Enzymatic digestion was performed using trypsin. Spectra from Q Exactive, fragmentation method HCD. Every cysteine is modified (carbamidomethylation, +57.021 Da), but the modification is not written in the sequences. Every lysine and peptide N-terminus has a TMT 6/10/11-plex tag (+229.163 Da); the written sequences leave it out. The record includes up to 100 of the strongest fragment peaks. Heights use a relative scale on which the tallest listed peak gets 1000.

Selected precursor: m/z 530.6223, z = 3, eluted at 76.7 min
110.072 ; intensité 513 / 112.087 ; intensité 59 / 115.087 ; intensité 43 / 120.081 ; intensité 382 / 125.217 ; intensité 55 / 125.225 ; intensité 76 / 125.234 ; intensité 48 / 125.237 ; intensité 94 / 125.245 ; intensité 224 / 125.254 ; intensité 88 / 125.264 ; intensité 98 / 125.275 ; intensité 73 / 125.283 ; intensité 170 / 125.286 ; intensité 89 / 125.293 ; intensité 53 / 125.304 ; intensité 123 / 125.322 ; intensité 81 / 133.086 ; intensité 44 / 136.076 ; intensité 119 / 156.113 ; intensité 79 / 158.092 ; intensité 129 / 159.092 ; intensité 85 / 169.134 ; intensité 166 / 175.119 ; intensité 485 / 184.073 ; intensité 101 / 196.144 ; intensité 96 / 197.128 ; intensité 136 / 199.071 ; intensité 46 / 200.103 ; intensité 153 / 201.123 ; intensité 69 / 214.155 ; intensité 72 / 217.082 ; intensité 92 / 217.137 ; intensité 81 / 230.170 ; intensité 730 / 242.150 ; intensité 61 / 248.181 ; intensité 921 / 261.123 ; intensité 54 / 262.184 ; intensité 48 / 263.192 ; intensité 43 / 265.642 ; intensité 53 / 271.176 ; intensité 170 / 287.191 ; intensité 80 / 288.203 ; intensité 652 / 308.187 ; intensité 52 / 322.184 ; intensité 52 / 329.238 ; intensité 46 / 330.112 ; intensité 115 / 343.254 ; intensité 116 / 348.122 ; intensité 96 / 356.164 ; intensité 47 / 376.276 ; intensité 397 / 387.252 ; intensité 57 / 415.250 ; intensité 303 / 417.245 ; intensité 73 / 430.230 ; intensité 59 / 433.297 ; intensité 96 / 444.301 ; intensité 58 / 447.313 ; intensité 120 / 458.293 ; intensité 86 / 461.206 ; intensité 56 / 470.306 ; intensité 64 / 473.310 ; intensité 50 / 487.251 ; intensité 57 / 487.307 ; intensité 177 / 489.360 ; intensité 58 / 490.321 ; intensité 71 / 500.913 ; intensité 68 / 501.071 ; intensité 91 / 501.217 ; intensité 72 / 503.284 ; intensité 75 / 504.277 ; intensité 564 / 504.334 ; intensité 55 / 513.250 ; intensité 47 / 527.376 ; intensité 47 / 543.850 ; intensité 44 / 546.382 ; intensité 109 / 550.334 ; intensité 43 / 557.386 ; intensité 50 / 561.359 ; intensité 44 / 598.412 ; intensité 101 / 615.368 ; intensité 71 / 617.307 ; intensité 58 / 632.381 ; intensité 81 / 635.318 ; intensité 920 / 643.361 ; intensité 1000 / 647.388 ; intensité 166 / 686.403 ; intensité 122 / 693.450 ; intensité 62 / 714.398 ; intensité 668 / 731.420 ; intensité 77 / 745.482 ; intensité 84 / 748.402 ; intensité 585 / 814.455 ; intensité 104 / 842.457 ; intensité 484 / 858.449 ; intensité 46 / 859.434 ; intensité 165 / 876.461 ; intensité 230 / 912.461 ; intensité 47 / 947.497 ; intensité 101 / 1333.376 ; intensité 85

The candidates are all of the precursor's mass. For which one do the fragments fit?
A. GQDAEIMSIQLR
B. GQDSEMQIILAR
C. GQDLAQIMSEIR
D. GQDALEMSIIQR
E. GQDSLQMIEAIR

C - GQDLAQIMSEIR. Ion types: b and y; matched: 4 for A, 4 for B, 13 for C, 5 for D and 6 for E.

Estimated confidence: 0.99
Matched peaks: imm(R-NH3) = 112.087, y1-NH3 = 158.092, y1 = 175.119, int SE-H2O = 199.071, int AQ = 200.103, int QI-CO = 214.155, int SE = 217.082, whole tag = 230.170, int QI = 242.150, y2-NH3 = 271.176, b1 = 287.191, y2 = 288.203, int MSE-H2O = 330.112, int MSE = 348.122, a2 = 387.252, b2 = 415.250, y3 = 417.245, int IMSE = 461.206, y4-NH3 = 487.251, y4 = 504.277, b3-NH3 = 513.250, a4 = 615.368, y5-H2O = 617.307, y5 = 635.318, b4 = 643.361, a5 = 686.403, b5 = 714.398, y6 = 748.402, b6 = 842.457, y7-H2O = 858.449, y7-NH3 = 859.434, y7 = 876.461, y8 = 947.497